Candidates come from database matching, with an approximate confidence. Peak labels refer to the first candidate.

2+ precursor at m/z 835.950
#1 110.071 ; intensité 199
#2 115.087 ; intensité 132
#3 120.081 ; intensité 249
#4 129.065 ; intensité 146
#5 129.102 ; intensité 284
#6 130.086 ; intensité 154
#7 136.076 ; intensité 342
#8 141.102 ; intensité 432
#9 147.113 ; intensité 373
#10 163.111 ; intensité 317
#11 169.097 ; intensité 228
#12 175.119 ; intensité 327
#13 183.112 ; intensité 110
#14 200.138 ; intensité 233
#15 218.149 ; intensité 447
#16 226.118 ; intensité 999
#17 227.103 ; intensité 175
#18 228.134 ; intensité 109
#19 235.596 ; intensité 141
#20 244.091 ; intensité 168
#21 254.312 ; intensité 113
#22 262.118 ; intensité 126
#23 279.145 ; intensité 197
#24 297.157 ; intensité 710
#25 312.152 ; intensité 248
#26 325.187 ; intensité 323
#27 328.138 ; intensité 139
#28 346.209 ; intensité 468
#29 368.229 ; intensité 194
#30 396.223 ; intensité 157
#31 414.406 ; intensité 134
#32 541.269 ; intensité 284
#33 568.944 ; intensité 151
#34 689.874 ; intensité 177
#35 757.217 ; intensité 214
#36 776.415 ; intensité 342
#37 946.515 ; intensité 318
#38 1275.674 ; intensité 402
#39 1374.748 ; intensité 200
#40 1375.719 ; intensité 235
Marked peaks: 147.113: y(1)+ +K, 218.149: y(2)+ +A, 346.209: y(4)+ +GA, 776.415: y(8)+, 946.515: y(10)+ +AV, 1275.674: y(13)+ +TDI, 1374.748: y(14)+ +V, 169.097: b(2)+ +AP, 297.157: b(3)+ +Q, 396.223: b(4)+ +V, 129.102: y(1)-H2O+, 130.086: y(1)-NH3+, 200.138: y(2)-H2O+, 279.145: b(3)-H2O+, 141.102: a(2)+, 368.229: a(4)+, 129.065: internal GA, 226.118: internal PQ, 228.134: internal QV, 244.091: internal DGA, 325.187: internal PQV
Likeliest peptide: APQVTDIAVTTIDGAAK (firm, 99%)
Mods: none | Chemical formula: C72H123N19O26 | Intensity explained: 64% | Cleavages seen: 8 of 16 | From protein: Glutathione peroxidase (SEF0013, Q79PF2) | Protein positions: 9-25 | Taxon: Synechococcus elongatus | Observed mass: 1669.885 Da

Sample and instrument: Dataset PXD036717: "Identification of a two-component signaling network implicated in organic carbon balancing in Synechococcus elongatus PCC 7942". Species: Synechococcus elongatus PCC 7942 = FACHB-805. The sample: strain: PCC 7942; material: cells; genotype: sucrose export strain (CscB-SPS); extract: streptavidin-enriched biotinylated proteins; comparison: ManS-APEX2 bait versus parent strain without fusion. Digestion enzyme: trypsin. The mass spectrometer was Q Exactive. The software merged each recognised isotope cluster into one peak at charge 1.